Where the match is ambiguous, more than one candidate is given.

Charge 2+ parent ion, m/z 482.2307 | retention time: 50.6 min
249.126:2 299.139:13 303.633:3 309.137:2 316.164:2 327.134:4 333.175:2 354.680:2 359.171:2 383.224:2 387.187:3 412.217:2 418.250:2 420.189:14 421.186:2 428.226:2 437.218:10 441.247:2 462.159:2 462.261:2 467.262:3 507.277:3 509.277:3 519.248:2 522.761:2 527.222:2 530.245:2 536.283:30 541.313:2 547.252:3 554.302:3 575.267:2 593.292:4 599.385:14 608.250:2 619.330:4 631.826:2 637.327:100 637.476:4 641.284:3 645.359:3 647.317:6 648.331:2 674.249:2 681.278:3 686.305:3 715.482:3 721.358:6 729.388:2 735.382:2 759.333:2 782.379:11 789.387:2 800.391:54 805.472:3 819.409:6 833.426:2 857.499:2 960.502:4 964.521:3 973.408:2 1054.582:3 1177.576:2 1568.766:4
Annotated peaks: y(3) +FDR (437.22); y(4) +V (536.28); y(5) +T (637.33); y(6) +Y (800.39); b(2) +YY (327.13); y(3)-NH3 (420.19); y(4)-NH3 (519.25); y(5)-H2O (619.33); y(6)-H2O (782.38); a(2) (299.14)
Putative peptide: YYTVFDR
Confidence: 0.98
Monoisotopic mass: 962.4498 Da
Bond coverage: 4 of 6
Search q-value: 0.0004
Precursor neutral mass: 962.447 Da
Order taken from the database: F5-R7

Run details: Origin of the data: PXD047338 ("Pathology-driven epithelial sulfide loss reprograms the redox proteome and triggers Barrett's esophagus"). Origin (species): Homo sapiens. Sample conditions: material: esophageal biopsy. The protease used was trypsin. Data acquired on timsTOF Pro 2.